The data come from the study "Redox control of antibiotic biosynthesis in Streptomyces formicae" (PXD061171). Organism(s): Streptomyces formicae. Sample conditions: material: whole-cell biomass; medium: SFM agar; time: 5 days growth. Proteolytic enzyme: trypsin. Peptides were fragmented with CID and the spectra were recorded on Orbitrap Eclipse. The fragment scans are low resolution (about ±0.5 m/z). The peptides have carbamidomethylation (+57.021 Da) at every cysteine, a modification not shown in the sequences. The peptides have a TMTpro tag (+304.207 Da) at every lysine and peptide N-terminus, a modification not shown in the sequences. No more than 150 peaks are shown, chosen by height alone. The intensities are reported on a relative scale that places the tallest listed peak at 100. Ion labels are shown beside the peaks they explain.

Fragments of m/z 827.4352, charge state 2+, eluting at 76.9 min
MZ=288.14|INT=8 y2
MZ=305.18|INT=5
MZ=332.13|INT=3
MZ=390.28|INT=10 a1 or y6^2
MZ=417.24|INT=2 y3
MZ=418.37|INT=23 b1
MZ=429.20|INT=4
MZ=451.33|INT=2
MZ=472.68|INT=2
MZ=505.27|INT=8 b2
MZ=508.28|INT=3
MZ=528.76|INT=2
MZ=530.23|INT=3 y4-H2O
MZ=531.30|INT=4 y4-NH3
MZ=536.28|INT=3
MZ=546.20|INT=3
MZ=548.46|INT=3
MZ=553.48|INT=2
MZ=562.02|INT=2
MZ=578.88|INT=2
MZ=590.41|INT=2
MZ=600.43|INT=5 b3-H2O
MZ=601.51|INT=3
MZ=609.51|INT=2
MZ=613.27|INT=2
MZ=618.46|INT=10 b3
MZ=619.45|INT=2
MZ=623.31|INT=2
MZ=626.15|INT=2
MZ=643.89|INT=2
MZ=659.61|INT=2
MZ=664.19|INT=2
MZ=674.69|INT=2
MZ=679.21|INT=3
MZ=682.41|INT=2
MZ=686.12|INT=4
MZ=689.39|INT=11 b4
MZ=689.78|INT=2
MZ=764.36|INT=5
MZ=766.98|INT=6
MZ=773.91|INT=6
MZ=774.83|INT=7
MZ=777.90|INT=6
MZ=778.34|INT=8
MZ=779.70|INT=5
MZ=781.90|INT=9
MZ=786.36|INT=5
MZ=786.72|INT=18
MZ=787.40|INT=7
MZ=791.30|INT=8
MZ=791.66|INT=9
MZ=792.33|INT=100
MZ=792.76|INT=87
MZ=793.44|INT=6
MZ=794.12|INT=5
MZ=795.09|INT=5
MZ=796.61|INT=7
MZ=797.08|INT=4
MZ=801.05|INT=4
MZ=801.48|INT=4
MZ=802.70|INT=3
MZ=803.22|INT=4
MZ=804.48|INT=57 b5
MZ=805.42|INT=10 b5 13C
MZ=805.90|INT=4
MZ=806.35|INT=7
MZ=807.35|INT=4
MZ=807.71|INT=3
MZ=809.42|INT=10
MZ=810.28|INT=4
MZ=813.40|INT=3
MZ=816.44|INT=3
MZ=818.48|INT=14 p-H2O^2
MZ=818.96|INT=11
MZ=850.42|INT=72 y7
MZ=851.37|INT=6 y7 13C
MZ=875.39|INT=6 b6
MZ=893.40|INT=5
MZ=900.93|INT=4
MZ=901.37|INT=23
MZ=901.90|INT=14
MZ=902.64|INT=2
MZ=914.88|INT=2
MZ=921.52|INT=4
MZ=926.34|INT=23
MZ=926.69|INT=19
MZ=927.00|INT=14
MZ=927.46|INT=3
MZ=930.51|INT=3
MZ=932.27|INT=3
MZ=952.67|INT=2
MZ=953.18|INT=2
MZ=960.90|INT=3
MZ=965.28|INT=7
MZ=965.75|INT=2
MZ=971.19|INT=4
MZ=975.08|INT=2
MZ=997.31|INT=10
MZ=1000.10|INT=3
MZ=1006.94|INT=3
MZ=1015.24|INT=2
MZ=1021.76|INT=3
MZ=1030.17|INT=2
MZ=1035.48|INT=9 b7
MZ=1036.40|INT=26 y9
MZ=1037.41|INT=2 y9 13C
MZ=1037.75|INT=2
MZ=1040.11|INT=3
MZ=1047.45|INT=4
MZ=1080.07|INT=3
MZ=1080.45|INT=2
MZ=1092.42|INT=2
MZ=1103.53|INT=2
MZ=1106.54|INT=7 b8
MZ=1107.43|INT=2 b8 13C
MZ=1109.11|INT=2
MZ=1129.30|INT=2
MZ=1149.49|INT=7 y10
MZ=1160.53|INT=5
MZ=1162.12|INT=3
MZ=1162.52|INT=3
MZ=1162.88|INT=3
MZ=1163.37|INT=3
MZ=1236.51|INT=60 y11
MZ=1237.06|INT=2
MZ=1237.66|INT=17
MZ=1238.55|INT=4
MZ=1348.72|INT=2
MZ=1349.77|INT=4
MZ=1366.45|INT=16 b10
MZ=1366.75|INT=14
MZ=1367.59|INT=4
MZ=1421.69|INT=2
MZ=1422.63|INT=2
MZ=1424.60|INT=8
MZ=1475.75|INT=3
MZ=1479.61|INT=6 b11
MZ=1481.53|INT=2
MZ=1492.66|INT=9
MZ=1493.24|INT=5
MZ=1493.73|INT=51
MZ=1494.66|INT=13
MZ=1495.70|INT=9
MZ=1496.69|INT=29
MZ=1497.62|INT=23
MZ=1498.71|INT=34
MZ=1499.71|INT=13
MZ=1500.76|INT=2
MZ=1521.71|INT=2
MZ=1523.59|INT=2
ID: ISIADACAMEIR
Certainty: 0.99
Mods: only the fixed ones; Chemical formula: C63[13C]7H121N17[15N]2O22S2; Monoisotopic mass: 1652.8551 Da; Stretches of unproven order: none